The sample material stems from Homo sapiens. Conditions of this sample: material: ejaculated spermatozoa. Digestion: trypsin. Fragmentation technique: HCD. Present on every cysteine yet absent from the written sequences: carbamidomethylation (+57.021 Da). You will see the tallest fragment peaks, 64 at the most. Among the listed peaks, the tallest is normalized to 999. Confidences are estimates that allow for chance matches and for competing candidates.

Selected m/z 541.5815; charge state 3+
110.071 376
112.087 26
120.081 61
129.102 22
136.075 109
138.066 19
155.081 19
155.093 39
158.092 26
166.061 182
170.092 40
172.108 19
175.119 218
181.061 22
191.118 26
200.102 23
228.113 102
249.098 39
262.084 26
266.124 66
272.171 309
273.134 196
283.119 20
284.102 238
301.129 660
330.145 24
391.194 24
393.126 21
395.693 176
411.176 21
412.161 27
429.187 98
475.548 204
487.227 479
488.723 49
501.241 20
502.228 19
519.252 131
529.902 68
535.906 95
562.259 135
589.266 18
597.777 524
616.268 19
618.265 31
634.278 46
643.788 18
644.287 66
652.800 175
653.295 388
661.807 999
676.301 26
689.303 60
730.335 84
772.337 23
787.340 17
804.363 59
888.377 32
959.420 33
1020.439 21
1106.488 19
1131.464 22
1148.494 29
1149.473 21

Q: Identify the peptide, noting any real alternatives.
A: YHQAFADRDQSER
Assignment confidence: 99%
Next best: n/a

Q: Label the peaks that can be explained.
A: 661.807 y11++, 301.129 b2+, 597.777 y10++, 487.227 y12+++, 653.295 y11-NH3++, 110.071 Imm-H, 175.119 y1+, 273.134 a2+, 395.693 y6++, 652.800 y11-H2O++, 562.259 y9++, 519.252 y4+, 136.075 Imm-Y, 429.187 b3+, 535.906 p-NH3+++, 730.335 y12++, 266.124 int. HQ, 120.081 Imm-F, 488.723 y8++, 634.278 y5+, 959.420 y8-NH3+, 888.377 y7-NH3+, 412.161 b3-NH3+, 112.087 Imm-R-NH3, 158.092 y1-NH3+, 391.194 y3+, 200.102 int. QA, 411.176 b3-H2O+, 501.241 y4-H2O+, 283.119 b2-H2O+, 616.268 y5-H2O+, 1106.488 y9-NH3+, 172.108 int. QA-CO, 502.228 y4-NH3+, 589.266 y10-NH3++